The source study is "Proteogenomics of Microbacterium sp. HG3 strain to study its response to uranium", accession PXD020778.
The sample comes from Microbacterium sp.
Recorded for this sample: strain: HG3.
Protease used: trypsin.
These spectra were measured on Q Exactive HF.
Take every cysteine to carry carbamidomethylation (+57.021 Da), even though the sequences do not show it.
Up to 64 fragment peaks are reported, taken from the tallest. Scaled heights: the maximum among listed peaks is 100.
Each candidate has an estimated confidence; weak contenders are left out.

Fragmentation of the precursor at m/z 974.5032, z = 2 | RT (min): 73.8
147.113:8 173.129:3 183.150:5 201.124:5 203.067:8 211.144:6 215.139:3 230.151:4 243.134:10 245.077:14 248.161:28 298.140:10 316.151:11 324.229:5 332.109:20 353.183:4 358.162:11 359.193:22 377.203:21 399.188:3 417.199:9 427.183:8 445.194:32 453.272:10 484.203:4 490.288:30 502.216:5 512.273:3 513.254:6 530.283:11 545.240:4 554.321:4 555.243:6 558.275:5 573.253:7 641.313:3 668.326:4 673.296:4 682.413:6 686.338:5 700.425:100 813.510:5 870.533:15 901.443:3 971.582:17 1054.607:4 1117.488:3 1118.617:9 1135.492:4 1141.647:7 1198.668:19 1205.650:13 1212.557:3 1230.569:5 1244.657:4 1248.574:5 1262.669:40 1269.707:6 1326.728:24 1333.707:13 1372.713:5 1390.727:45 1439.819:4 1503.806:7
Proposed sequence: LSDELGAGSM[Oxidation]TGLPIIETK (confidence 0.99)
Calculated monoisotopic mass: 1946.9871 Da; Precursor mass error: +2.5 ppm; Explained intensity: 92%; Cleavages seen: 16 of 18; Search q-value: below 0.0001
Labelled peaks:
147.113	y1
173.129	a2
183.150	internal LP-CO
201.124	b2
203.067	internal SD
211.144	internal LP
215.139	internal EL-CO
230.151	y2-H2O
243.134	internal EL
245.077	internal DE
248.161	y2
298.140	b3-H2O
316.151	b3
324.229	internal LPI
332.109	internal SDE
358.162	internal DEL
359.193	y3-H2O
377.203	y3
417.199	a4
427.183	b4-H2O
445.194	b4
453.272	internal PIIE
490.288	y4
530.283	a5
554.321	internal PIIET
558.275	b5
668.326	b7-H2O
682.413	y6-H2O
686.338	b7
700.425	y6
813.510	y7
870.533	y8
971.582	y9
1117.488	b12-H2O
1118.617	y10
1135.492	b12
1141.647	y11-CH4SO
1198.668	y12-CH4SO
1205.650	y11
1230.569	b13-H2O
1244.657	y12-H2O
1248.574	b13
1262.669	y12
1269.707	y13-CH4SO
1326.728	y14-CH4SO
1333.707	y13
1372.713	y14-H2O
1390.727	y14
1439.819	y15-CH4SO
1503.806	y15